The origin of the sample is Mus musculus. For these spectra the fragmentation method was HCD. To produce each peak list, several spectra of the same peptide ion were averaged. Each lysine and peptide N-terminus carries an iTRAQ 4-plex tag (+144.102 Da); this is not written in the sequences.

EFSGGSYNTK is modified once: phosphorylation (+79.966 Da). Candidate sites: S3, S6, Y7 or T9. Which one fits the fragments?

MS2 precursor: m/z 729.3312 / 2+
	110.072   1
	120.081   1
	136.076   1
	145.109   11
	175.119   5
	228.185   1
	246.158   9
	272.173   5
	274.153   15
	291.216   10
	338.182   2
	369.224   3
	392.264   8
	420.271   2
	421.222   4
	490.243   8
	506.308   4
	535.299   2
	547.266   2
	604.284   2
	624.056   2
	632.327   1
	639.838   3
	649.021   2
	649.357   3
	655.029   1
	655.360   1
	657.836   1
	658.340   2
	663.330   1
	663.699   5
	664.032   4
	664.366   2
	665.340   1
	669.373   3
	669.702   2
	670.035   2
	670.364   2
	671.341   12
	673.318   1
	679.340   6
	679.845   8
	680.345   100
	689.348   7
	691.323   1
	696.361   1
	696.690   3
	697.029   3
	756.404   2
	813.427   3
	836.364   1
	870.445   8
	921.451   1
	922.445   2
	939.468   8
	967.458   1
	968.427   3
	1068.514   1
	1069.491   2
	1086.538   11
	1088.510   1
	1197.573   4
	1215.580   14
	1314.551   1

The residue carrying it is S3: EFS[Phospho]GGSYNTK. It is S3, and not S6, that fits y5 at 756.404, y6 at 813.427 and y7 at 870.445. Placement on S3 fits y4 at 669.373, y6 at 813.427 and y7 at 870.445; placement on Y7 does not. Compatible with y2 at 392.264, y3 at 506.308 and y7 at 870.445: S3. Not compatible: T9.

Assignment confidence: very strong, 99%
Assigned peaks: immonium F (120.081), immonium Y (136.076), tag ion (145.109), a1 (246.158), b1 (274.153), y1 (291.216), y2 (392.264), b2 (421.222), b3-H3PO4 (490.243), y3 (506.308), b4-H3PO4 (547.266), b5-H3PO4 (604.284), y4 (669.373), precursor-H3PO4^2 (680.345), b6-H3PO4 (691.323), y5 (756.404), y6 (813.427), y7 (870.445), y8-H3PO4 (939.468), b8-H3PO4 (968.427), y9-H3PO4 (1086.538)